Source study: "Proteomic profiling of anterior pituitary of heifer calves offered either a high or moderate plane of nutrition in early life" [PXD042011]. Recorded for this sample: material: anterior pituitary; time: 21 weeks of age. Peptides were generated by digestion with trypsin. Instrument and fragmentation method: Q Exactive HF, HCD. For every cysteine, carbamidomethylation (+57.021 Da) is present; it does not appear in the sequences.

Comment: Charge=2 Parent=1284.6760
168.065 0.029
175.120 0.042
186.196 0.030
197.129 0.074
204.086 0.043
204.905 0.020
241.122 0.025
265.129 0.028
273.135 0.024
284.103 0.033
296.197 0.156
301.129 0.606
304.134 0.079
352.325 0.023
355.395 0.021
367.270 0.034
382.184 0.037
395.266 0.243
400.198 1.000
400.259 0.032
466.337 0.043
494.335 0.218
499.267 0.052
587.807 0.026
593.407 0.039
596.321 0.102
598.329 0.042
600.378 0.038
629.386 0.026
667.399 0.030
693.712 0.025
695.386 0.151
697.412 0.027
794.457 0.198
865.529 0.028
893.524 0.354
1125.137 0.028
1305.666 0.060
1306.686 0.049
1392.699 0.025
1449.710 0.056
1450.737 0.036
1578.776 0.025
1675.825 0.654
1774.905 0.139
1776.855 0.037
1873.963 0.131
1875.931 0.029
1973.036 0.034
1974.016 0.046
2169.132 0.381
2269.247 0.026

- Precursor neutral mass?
  2567.337 Da [(m/z − 1.00728) × 2].

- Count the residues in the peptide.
  Residue count: 23.

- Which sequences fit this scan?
  * YHVPVVVVPEGSPSYTQEQAILR [confident, 99%]

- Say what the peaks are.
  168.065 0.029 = none
175.120 0.042 = y1
186.196 0.030 = none
197.129 0.074 = VP internal
204.086 0.043 = none
204.905 0.020 = none
241.122 0.025 = none
265.129 0.028 = none
273.135 0.024 = a2
284.103 0.033 = none
296.197 0.156 = VPV internal
301.129 0.606 = b2
304.134 0.079 = none
352.325 0.023 = none
355.395 0.021 = none
367.270 0.034 = none
382.184 0.037 = b3-H2O
395.266 0.243 = VPVV internal
400.198 1.000 = b3
400.259 0.032 = none
466.337 0.043 = none
494.335 0.218 = PVVVV internal
499.267 0.052 = none
587.807 0.026 = none
593.407 0.039 = none
596.321 0.102 = b5
598.329 0.042 = none
600.378 0.038 = y5
629.386 0.026 = none
667.399 0.030 = none
693.712 0.025 = none
695.386 0.151 = b6
697.412 0.027 = none
794.457 0.198 = b7
865.529 0.028 = a8
893.524 0.354 = b8
1125.137 0.028 = none
1305.666 0.060 = y11
1306.686 0.049 = none
1392.699 0.025 = y12
1449.710 0.056 = y13
1450.737 0.036 = none
1578.776 0.025 = y14
1675.825 0.654 = y15
1774.905 0.139 = y16
1776.855 0.037 = none
1873.963 0.131 = y17
1875.931 0.029 = none
1973.036 0.034 = y18
1974.016 0.046 = none
2169.132 0.381 = y20
2269.247 0.026 = none